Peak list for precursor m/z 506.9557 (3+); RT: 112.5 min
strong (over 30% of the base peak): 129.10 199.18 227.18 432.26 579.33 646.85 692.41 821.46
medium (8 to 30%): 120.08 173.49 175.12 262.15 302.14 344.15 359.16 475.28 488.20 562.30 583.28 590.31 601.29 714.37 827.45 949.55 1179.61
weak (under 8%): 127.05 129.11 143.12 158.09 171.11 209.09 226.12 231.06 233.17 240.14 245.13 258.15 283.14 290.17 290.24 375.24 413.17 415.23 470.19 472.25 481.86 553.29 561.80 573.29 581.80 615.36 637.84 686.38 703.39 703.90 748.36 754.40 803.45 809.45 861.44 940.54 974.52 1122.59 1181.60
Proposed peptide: none found
Precursor neutral mass: 1517.845 Da

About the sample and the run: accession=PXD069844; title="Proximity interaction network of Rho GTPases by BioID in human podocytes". Sample: Homo sapiens. Recorded for this sample: material: immortalized podocytes, streptavidin pulldown; treatment: BioID bait Cdc42; genotype: wild type. The digesting enzyme was trypsin. Measurements were performed with Orbitrap Fusion as the instrument.